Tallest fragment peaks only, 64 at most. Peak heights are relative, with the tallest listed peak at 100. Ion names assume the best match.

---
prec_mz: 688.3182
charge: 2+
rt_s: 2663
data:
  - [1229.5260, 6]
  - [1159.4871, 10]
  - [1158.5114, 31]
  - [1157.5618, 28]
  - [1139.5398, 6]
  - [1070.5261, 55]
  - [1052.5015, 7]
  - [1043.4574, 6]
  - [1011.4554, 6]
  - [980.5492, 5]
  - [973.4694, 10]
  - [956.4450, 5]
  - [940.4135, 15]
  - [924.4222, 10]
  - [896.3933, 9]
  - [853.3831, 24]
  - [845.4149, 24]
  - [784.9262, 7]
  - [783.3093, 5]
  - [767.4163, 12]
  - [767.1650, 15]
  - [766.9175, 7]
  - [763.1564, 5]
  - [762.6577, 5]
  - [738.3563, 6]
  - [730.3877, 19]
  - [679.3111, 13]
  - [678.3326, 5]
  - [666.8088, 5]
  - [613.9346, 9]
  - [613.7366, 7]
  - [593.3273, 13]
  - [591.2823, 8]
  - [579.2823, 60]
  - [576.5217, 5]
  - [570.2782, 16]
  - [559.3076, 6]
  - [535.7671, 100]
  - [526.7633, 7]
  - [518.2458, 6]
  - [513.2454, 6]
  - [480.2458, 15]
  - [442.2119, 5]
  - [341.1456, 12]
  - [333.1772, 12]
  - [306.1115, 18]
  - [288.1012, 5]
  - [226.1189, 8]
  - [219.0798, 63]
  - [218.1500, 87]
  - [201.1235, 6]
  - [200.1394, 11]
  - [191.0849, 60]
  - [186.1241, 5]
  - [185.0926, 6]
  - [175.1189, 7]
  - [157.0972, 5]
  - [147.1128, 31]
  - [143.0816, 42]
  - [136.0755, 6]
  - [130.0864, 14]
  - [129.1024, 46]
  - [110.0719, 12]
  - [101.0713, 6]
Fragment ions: 147.1128 = y1 +K, 218.1500 = y2 +A, 333.1772 = y3 +D, 480.2458 = y4 +F, 593.3273 = y5 +L, 730.3877 = y6 +H, 845.4149 = y7 +D, 973.4694 = y8 +Q, 1070.5261 = y9 +P, 535.7671 = y9 2+, 1157.5618 = y10 +S, 579.2823 = y10 2+, 219.0798 = b2 +SM, 306.1115 = b3 +S, 783.3093 = b7, 896.3933 = b8 +L, 1043.4574 = b9 +F, 1229.5260 = b11 +DA, 129.1024 = y1-H2O, 130.0864 = y1-NH3, 200.1394 = y2-H2O, 201.1235 = y2-NH3, 956.4450 = y8-NH3, 526.7633 = y9-H2O 2+, 1139.5398 = y10-H2O, 570.2782 = y10-H2O 2+, 288.1012 = b3-H2O, 191.0849 = a2, 679.3111 = precursor-H2O 2+, 157.0972 = int SP-CO, 185.0926 = int SP, 226.1189 = int PQ, 341.1456 = int PQD, 513.2454 = int DHLF, 738.3563 = int PQDHLF, 101.0713 = imm. Q, 110.0719 = imm. H
Hits:
  SMSPQDHLFDAK	near certain
Modifications: none
Formula: C59H90N16O20S
Precursor error: -1.4 ppm
Matched intensity: 75%
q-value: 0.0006
Measured neutral mass: 1374.622 Da

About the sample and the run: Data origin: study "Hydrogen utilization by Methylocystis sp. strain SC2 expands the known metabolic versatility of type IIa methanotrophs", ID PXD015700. The sample was obtained from Methylocystis hydrogenophila. Recorded for this sample: strain: SC2; material: cells. Digest: trypsin. MS used: Q Exactive.